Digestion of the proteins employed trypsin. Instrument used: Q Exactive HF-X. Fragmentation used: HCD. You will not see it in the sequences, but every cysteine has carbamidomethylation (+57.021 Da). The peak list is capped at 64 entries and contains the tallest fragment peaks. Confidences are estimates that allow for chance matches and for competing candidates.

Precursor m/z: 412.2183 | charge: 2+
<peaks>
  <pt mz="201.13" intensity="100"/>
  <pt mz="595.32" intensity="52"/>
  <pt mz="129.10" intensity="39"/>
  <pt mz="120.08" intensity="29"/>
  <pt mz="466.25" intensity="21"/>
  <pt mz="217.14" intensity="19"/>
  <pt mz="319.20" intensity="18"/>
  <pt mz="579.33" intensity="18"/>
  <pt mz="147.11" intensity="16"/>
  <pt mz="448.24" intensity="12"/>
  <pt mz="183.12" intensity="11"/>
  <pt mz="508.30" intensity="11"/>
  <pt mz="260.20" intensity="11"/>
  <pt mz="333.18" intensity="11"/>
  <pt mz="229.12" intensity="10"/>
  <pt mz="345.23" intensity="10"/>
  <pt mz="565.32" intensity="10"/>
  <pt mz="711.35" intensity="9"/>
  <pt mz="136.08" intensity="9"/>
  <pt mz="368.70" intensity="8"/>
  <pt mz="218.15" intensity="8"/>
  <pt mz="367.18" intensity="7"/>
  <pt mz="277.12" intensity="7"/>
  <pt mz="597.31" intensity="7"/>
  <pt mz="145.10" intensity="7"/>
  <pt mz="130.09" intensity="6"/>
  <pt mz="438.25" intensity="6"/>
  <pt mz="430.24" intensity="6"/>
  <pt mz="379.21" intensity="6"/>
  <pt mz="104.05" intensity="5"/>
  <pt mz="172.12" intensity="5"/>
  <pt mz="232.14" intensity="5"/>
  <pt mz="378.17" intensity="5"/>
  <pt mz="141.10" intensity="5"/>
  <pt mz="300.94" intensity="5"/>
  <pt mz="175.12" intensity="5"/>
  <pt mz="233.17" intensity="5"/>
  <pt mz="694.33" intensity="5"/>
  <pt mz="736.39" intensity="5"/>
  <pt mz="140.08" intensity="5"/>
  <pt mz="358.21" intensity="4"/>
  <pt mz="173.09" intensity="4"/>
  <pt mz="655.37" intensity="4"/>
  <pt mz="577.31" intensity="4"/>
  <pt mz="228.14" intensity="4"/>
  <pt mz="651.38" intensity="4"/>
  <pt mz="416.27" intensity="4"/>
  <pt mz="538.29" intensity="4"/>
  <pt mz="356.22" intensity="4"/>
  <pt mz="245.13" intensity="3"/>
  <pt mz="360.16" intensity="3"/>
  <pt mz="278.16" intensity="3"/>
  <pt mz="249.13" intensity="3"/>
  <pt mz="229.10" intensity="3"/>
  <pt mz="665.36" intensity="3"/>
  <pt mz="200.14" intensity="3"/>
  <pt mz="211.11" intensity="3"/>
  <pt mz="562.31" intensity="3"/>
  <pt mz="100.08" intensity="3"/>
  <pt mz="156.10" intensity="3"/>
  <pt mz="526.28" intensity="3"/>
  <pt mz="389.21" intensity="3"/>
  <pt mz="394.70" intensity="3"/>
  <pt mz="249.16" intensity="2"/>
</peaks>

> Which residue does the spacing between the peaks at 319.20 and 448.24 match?
Gap of 129.04 observed, consistent with residue mass 129.04 for glutamate (E).

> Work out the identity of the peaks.
147.11 = y(1) +K, 218.15 = y(2) +A, 319.20 = y(3) +T, 448.24 = y(4) +E, 595.32 = y(5) +F, 229.12 = b(2) +DL, 129.10 = y(1)-H2O, 130.09 = y(1)-NH3, 200.14 = y(2)-H2O, 430.24 = y(4)-H2O, 577.31 = y(5)-H2O, 211.11 = b(2)-H2O, 201.13 = a(2), 145.10 = int. TA-CO, 173.09 = int. TA, 249.13 = int. FE-CO, 277.12 = int. FE, 360.16 = int. FET-H2O, 378.17 = int. FET, 120.08 = immonium F

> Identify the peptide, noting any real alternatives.
DLFETAK
Chance of being right: 98%

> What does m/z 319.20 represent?
The ion y(3) accounts for m/z 319.20: the last 3 residues (TAK), charge 1+.